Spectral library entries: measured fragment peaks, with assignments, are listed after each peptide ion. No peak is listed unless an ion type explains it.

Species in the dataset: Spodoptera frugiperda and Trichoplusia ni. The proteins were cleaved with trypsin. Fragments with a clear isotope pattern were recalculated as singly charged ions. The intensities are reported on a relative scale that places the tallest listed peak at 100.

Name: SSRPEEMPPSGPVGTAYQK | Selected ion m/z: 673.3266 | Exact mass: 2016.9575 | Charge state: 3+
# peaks
129.102:2 y1-H2O+, 136.076:3 imm. Y, 331.171:4 b3+, 432.235:3 y8++, 457.706:4 b8++, 592.311:3 y5-H2O+,
658.312:4 a6+, 667.341:24 y6+, 686.311:51 b6+, 789.357:31 a7+, 817.352:100 b7+, 863.463:7 y8+,
920.486:8 y9+, 1007.508:13 y10+, 1104.570:28 y11+, 1155.506:8 b11+, 1201.625:41 y12+
Assignment confidence: 99%

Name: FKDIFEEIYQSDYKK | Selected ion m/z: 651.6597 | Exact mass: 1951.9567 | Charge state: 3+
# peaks
120.081:22 imm. F, 129.102:59 y1-H2O+, 136.076:40 imm. Y, 147.113:8 y1+, 201.124:14 internal DI-CO, 229.118:8 internal DI,
249.124:3 internal FE-CO, 275.210:8 y2+, 276.171:8 b2+, 277.120:11 internal FE, 292.130:8 internal YQ, 292.167:7 internal YK,
376.189:12 y6-NH3++, 391.201:9 b3+, 406.163:7 internal FEE, 438.272:18 y3+, 455.225:3 b7++, 494.189:4 internal YQSD,
505.230:4 internal DIFE, 640.329:43 y5+, 643.303:3 y10-NH3++, 750.388:3 y6-H2O+, 751.367:24 y6-NH3+, 762.375:6 b6-H2O+,
768.389:39 y6+, 780.393:10 b6+, 909.436:48 b7+, 931.455:100 y7+, 1022.524:25 b8+, 1044.537:21 y8+,
1173.573:21 y9+, 1302.626:11 y10+, 1449.688:5 y11+, 1677.804:18 y13+
Assignment confidence: 99%

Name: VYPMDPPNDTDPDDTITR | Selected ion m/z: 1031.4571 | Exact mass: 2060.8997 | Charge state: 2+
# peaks
136.076:2 imm. Y, 235.144:2 a2+, 263.139:2 b2+, 344.128:21 internal PMD, 490.298:7 y4+, 605.325:5 y5+,
817.406:33 y7+, 900.395:4 y16++, 1033.475:7 y9+, 1148.513:4 y10+, 1262.549:2 y11+, 1359.603:25 y12+,
1456.655:100 y13+
Assignment confidence: 99%

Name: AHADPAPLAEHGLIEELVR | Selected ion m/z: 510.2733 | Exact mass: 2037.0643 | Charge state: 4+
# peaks
175.119:8 y1+, 181.110:1 a2+, 183.149:6 internal PL-CO, 198.088:2 b4++, 209.104:15 b2+, 211.144:5 internal PL,
246.614:2 b5++, 267.109:2 internal EH, 274.187:4 y2+, 280.141:4 b3+, 282.135:1 b6++, 282.181:5 internal APL,
324.131:4 internal HAD, 372.177:1 internal IEE, 377.155:2 b4-H2O+, 387.272:5 y3+, 395.167:48 b4+, 411.224:6 internal PLAE,
421.182:5 internal HADP, 492.220:43 b5+, 516.314:11 y4+, 535.261:2 a6+, 548.288:4 internal PLAEH, 563.258:31 b6+,
588.825:2 y10-H2O++, 597.827:2 y10++, 605.303:2 internal PLAEHG, 645.358:23 y5+, 729.407:1 y13-H2O++, 758.441:16 y6+,
871.522:5 y7+, 928.550:34 y8+, 1065.604:32 y9+, 1194.653:4 y10+, 1265.685:33 y11+, 1280.651:6 b13+,
1378.770:28 y12+, 1475.824:100 y13+
Assignment confidence: 99%

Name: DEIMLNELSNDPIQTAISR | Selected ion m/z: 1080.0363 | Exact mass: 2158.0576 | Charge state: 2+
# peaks
245.077:31 b2+, 358.162:41 b3+, 446.276:6 y4+, 489.204:6 b4+, 547.328:8 y5+, 885.514:100 y8+,
1114.578:7 y10+, 1201.623:61 y11+, 1314.711:27 y12+, 1557.786:23 y14+
Assignment confidence: 99%

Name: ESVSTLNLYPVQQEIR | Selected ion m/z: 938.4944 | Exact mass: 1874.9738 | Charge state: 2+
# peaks
175.118:6 y1+, 298.141:5 b3-H2O+, 316.149:4 b3+, 869.485:100 y7+, 1032.551:67 y8+, 1145.629:18 y9+,
1259.674:64 y10+, 1372.763:8 y11+, 1473.818:6 y12+, 1560.820:7 y13+
Assignment confidence: 99%